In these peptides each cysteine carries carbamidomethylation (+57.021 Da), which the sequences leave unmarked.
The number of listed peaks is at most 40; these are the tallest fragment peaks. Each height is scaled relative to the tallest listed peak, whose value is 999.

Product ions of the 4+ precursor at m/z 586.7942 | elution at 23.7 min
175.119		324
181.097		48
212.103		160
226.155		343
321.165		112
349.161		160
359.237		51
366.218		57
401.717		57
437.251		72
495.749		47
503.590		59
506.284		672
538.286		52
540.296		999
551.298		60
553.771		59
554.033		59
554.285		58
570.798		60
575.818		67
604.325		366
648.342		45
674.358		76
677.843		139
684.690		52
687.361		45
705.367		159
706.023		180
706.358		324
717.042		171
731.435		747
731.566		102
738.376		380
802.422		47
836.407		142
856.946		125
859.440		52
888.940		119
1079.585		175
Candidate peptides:
* MPGGPKPGGGPGM(+15.99)GAPGGHPKPPHR [99%]
Modified residues: oxidation on M13
Formula: C101H158N34O27S2
Monoisotopic mass: 2343.1477 Da
Mass error: -0.0 ppm
Share of listed intensity explained: 84%
Bonds covered: 12 of 24
Precursor neutral mass: 2343.148 Da
Matched peaks:
y1+	175.119
internal PGG	212.103
internal PK	226.155
internal PGGH	349.161
y6++	366.218
internal PGGPK	437.251
b12++	495.749
y15+++	503.590
y4+	506.284
y10++	540.296
y24++++	554.033
y24++++ isotope	554.285
prec-CH4SO++++	570.798
y11++	575.818
y12++	604.325
y14-CH4SO++	674.358
y13++	677.843
y23+++	706.023
y14++	706.358
y6+	731.435
y24+++	738.376
b10+	836.407
y19-CH4SO++	856.946
y19++	888.940
y10+	1079.585

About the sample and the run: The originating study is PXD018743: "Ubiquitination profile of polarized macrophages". Sample organism: Mus musculus. Experimental condition: material: macrophages; treatment: lipopolysaccharide; extract: K-ε-GG ubiquitin remnant peptide enrichment. The peptides come from proteins digested with trypsin. The spectra come from Q Exactive, and fragmentation was by HCD.